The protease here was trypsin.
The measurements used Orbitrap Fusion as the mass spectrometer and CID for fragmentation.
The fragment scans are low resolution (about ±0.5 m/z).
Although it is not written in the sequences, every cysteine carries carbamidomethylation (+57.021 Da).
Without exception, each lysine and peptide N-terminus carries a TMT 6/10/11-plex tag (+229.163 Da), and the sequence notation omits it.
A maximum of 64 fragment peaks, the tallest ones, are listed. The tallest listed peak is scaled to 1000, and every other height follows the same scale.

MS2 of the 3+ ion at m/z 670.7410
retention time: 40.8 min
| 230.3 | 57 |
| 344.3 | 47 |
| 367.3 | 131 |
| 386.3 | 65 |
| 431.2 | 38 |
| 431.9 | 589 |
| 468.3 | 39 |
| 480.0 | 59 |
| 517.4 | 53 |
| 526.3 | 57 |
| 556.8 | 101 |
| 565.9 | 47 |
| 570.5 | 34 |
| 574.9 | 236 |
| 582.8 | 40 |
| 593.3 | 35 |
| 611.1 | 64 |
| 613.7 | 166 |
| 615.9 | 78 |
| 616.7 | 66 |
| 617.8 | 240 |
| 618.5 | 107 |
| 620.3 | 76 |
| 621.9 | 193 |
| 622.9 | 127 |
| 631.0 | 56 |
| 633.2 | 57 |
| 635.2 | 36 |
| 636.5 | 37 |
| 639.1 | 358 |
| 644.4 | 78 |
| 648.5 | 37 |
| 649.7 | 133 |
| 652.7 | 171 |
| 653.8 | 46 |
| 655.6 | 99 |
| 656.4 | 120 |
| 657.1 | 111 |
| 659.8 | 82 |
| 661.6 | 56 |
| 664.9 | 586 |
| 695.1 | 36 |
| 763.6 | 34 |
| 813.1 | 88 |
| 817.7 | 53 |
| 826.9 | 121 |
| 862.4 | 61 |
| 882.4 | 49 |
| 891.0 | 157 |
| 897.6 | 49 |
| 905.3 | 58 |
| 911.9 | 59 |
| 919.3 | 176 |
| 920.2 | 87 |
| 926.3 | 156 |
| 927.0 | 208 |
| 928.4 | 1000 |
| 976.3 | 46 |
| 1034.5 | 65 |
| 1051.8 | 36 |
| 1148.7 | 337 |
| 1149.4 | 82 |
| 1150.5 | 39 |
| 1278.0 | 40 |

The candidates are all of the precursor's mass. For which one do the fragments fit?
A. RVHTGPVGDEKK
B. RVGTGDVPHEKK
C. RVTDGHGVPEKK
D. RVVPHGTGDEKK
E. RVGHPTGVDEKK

RVHTGPVGDEKK (A). b and y ions matched to peaks: 18 for A, 12 for B, 15 for C, 15 for D and 14 for E.

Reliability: 99%
What each peak is: y(2)^2 at 367.3 | y(3) at 862.4 | y(3)^2 at 431.9 | y(5) at 1034.5 | y(7)^2 at 615.9 | y(8)^2 at 644.4 | y(9)^2 at 695.1 | y(11)^2 at 813.1 | b(1) at 386.3 | b(8)^2 at 517.4 | b(9) at 1148.7 | b(9)^2 at 574.9 | b(10)^2 at 639.1 | b(2)-NH3 at 468.3 | precursor-H2O^3 at 664.9